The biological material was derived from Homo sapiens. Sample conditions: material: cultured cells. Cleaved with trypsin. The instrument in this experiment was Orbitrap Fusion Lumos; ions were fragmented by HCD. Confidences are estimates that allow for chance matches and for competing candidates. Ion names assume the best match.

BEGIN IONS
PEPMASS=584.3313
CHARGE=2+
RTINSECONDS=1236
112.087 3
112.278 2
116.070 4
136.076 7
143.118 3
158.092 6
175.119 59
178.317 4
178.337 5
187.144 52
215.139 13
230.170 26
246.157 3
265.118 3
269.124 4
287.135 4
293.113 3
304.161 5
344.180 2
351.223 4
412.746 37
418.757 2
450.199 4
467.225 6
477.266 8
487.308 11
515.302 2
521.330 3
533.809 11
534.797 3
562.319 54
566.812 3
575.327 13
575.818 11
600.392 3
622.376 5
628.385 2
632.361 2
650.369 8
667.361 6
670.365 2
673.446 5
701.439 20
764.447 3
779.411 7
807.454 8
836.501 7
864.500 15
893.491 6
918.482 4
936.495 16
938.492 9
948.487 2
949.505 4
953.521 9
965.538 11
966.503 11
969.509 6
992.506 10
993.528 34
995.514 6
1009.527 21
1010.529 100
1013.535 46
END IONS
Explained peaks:
  112.087 imm R-NH3
  136.076 imm Y
  158.092 y1-NH3
  175.119 y1
  187.144 a2
  215.139 b2
  230.170 tag ion
  265.118 int(YE-CO)
  287.135 y2-NH3
  293.113 int(YE)
  304.161 y2
  344.180 b3
  351.223 b4++
  412.746 y4++
  450.199 y3-NH3
  467.225 y3
  477.266 y5++
  487.308 int(EK(tmt))
  521.330 int(K(tmt)Y)
  533.809 y6++
  575.327 prec-H2O++
  575.818 prec-NH3++
  600.392 int(LEK(tmt))
  632.361 int(EK(tmt)Y-H2O)
  650.369 int(EK(tmt)Y)
  673.446 a4
  701.439 b4
  779.411 int(EK(tmt)YE)
  807.454 y4-NH3
  864.500 b5
  936.495 y5-NH3
  953.521 y5
Match: TLEK(tmt)YER (confidence 0.99)
Mods: a TMT 6/10/11-plex tag on K4; Monoisotopic mass: 1166.6498 Da; Mass error: -1.5 ppm; Share of listed intensity explained: 50%; Order not fixed by the main ion series: none